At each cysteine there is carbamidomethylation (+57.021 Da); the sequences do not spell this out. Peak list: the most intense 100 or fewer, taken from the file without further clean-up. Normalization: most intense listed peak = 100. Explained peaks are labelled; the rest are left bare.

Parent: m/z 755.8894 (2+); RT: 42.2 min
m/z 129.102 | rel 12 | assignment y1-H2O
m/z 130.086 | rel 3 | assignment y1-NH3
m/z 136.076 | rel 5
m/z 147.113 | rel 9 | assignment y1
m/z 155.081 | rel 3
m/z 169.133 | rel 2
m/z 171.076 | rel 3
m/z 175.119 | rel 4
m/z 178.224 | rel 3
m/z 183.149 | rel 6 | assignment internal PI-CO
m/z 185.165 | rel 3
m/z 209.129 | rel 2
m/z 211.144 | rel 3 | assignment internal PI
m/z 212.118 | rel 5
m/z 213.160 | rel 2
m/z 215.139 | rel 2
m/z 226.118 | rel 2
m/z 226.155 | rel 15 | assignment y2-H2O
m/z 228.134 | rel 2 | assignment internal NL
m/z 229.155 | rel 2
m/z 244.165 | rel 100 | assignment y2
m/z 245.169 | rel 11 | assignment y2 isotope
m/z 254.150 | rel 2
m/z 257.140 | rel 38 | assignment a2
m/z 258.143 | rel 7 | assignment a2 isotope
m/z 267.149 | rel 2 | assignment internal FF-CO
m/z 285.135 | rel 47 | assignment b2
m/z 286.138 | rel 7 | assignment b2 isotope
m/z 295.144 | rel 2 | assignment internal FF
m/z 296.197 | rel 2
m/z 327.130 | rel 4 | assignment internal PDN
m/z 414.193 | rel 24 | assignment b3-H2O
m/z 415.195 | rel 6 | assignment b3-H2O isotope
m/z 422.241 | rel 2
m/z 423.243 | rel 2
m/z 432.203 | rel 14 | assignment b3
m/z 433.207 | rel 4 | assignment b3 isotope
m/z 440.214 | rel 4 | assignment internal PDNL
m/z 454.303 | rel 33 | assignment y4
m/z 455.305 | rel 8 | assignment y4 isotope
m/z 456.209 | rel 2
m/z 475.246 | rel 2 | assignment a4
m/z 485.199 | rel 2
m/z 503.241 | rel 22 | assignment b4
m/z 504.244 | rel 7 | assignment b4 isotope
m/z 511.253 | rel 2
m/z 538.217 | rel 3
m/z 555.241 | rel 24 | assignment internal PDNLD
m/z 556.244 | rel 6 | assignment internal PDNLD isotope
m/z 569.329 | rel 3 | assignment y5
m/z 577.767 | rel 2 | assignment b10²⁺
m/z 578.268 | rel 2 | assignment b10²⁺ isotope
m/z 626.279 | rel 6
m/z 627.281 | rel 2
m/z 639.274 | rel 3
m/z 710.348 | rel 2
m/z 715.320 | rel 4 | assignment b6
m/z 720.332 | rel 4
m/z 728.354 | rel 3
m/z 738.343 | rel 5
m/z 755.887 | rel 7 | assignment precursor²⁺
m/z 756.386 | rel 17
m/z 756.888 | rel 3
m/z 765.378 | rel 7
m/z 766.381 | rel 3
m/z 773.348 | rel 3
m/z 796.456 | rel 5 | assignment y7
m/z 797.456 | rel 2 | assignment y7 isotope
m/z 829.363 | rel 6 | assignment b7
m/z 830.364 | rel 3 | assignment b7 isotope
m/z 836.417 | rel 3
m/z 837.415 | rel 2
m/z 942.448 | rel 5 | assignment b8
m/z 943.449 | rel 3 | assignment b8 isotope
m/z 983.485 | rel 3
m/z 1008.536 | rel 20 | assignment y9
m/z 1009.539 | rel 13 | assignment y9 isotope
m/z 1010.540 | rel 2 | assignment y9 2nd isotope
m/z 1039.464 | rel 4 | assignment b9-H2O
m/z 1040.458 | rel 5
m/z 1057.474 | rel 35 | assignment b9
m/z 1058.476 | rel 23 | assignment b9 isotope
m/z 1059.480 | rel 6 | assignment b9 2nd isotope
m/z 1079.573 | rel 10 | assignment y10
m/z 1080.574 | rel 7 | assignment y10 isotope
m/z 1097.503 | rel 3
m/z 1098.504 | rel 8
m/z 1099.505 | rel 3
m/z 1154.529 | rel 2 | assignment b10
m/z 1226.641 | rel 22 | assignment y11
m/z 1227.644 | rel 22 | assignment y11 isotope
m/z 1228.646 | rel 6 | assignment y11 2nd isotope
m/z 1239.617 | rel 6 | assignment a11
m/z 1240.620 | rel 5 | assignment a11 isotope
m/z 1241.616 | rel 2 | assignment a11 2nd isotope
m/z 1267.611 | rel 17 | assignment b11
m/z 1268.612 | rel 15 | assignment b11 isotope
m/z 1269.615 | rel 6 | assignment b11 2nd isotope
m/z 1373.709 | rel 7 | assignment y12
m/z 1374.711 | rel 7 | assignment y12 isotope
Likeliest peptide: HFFAPDNLDPIPK (confidence 99%)
Modified residues: none
Theoretical neutral mass: 1509.7616 Da
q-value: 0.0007
Organism: Homo sapiens
Specificity: one end was not made by the enzyme

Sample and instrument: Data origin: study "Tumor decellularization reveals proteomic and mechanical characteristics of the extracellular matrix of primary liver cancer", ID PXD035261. Material from Homo sapiens was analysed. Digested with trypsin. Precursors were fragmented using HCD; instrument: Orbitrap Fusion Lumos.